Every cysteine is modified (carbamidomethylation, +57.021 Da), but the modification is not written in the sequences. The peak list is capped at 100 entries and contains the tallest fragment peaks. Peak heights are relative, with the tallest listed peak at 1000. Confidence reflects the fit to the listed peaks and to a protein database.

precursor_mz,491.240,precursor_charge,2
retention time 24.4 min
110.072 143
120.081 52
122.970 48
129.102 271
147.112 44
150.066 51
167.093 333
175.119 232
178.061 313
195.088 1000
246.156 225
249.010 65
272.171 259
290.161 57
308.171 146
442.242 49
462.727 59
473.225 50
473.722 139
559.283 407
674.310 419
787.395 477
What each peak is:
175.12  y1
246.16  y2
559.28  y5
674.31  y6
787.40  y7
462.73  y8++
195.09  b2
308.17  b3
290.16  b3-H2O
167.09  a2
110.07  immonium H
Sequences that fit:
* GHLDSPEAR (0.99)
Modified residues: none
Bond coverage: 6 of 8
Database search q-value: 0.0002
From protein: RNA-binding protein 42 (Rbm42, Q91V81)
Observed mass: 980.465 Da

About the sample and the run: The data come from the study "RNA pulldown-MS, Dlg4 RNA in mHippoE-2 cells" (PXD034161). The biological source of the sample is Mus musculus. Conditions of this sample: strain: mHippoE-2; material: hippocampal cell line lysate; extract: RNA pulldown, streptavidin-agarose, biotin elution. Enzyme: trypsin. Note that the instrument was Q Exactive HF.